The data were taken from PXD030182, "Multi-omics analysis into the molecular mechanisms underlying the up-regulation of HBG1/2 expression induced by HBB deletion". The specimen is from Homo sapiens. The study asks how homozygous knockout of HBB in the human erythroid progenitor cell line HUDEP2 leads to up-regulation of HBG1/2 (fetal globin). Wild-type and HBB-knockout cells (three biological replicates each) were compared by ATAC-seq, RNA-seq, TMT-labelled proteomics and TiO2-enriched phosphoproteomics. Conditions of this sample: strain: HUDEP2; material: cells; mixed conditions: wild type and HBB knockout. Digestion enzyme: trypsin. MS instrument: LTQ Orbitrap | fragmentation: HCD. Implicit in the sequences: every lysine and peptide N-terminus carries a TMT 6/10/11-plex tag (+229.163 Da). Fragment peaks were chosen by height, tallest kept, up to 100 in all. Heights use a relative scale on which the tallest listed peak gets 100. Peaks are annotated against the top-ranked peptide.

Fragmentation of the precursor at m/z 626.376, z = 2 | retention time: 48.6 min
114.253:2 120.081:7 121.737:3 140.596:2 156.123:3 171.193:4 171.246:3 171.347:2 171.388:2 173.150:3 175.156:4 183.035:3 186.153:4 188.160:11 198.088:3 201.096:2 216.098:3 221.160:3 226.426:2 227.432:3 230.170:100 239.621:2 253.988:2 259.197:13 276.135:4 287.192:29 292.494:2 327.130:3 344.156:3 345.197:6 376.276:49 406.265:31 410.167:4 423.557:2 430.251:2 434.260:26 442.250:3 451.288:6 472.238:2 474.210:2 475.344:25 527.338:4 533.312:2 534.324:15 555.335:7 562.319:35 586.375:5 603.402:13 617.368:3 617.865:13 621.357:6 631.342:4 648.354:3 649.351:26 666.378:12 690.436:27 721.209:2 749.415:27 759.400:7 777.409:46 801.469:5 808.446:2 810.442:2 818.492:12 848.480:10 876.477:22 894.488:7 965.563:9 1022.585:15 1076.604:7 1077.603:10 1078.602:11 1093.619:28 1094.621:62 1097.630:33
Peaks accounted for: F immonium 120.08, int. QS-H2O 198.09, int. QS 216.10, intact tag 230.17, a1+ 259.20, int. FQ 276.14, b1+ 287.19, int. QSQ 344.16, y1+ 376.28, a2+ 406.27, b2+ 434.26, y2+ 475.34, a3+ 534.32, b3+ 562.32, y3-NH3+ 586.38, y3+ 603.40, p-H2O++ 617.37, p-NH3++ 617.87, a4+ 621.36, b4-H2O+ 631.34, b4+ 649.35, y4+ 690.44, a5+ 749.42, b5-H2O+ 759.40, b5+ 777.41, y5-NH3+ 801.47, y5+ 818.49, a6+ 848.48, b6+ 876.48, y6+ 965.56
ID: GFQSQVK, 0.99
Mods: only the fixed ones | Chemical formula: C51[13C]8H96N12[15N]2O15 | Matched intensity: 66% | Cleavages seen: 6 of 6 | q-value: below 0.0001 | Species: Homo sapiens | Observed mass: 1250.737 Da